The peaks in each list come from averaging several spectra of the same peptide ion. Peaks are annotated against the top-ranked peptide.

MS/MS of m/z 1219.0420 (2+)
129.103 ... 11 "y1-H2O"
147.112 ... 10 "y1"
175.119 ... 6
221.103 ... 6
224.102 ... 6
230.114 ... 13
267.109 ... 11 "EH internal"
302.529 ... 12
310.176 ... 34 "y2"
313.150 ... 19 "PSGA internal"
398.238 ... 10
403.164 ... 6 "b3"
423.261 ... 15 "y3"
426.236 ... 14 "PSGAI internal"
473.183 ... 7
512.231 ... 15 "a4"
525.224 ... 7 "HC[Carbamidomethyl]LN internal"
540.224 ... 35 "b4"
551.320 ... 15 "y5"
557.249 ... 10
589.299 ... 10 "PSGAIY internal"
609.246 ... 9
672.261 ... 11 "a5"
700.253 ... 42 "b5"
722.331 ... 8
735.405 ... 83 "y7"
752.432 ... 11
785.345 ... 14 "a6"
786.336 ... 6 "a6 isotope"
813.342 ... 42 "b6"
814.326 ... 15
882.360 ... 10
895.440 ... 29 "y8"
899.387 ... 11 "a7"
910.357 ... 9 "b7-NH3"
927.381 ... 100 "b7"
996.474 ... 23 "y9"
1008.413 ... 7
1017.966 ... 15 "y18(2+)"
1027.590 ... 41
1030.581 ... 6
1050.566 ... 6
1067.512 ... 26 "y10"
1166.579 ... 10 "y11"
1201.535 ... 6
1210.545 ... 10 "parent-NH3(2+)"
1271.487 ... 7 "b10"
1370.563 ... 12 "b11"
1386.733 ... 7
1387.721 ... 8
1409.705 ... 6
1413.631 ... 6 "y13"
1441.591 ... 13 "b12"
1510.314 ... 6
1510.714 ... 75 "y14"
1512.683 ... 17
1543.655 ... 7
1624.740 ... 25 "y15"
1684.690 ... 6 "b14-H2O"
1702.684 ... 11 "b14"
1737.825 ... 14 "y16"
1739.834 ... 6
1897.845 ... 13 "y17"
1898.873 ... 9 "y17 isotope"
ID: LC[Carbamidomethyl]EHC[Carbamidomethyl]LNPSC[Carbamidomethyl]VATC[Carbamidomethyl]PSGAIYK
Estimated confidence: high
Not ruled out: none
Modified residues: carbamidomethylation on C2, carbamidomethylation on C5, carbamidomethylation on C10 and carbamidomethylation on C14
Molecular formula: C101H161N29O33S4
Calculated monoisotopic mass: 2436.0694 Da
Cleavages seen: 15 of 20
Protein: Respiratory nitrate reductase 2 beta chain (narY, P19318)
Residues: 182-202

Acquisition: The biological source of the sample is Escherichia coli. The fragmentation method was HCD.